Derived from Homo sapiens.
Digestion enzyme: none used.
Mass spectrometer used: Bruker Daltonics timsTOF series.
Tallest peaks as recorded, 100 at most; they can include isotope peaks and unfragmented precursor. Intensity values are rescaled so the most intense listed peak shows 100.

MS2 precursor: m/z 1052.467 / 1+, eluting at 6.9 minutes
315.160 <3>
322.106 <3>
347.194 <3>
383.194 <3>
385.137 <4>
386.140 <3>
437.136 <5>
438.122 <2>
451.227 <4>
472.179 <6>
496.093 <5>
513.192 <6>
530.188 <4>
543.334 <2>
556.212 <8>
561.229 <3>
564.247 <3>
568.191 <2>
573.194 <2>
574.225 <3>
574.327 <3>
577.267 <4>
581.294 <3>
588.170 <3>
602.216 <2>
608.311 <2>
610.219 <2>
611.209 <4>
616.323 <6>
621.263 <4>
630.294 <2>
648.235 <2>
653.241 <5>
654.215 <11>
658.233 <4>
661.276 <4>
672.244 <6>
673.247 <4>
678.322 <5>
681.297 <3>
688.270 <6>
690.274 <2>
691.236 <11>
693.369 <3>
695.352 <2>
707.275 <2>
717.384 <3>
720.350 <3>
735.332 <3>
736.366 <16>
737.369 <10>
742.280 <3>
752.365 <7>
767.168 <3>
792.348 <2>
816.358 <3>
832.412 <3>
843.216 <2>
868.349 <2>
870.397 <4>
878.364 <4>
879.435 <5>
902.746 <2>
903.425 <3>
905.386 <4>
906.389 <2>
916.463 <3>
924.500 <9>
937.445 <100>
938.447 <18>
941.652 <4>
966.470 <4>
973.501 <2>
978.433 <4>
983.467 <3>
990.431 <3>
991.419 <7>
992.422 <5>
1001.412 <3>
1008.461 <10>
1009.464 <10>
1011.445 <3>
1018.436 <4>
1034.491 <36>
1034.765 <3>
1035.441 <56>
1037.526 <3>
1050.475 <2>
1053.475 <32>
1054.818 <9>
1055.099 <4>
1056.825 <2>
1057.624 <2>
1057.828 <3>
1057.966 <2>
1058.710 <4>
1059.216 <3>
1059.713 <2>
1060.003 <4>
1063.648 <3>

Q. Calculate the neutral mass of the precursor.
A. With 1.00728 as the proton mass, (m/z − 1.00728) × 1 = 1051.460 Da.

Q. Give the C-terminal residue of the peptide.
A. Arginine (R).

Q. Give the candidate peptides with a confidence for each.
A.
1. DANGNSFATR - confident

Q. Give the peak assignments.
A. y3 at 347.194, b5 at 472.179, y5 at 581.294, y6-NH3 at 678.322, b7-H2O at 688.270, y6 at 695.352, y7-NH3 at 735.332, y7 at 752.365, b9 at 878.364, y9 at 937.445, y9 13C at 938.447, p-NH3 at 1035.441

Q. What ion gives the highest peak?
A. Ion y9 is the peak at m/z 937.445: the last 9 residues (ANGNSFATR), charge 1+.

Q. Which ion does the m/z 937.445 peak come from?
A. The ion at m/z 937.445 is y9, corresponding to the last 9 residues (ANGNSFATR), charge 1+.

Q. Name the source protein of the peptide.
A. Small ribosomal subunit protein eS4, X isoform (RPS4X, P62701), residues 212 to 221; it is shared, with other genes numbering 2.

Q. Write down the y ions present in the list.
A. y3, y5, y6, y7 and y9.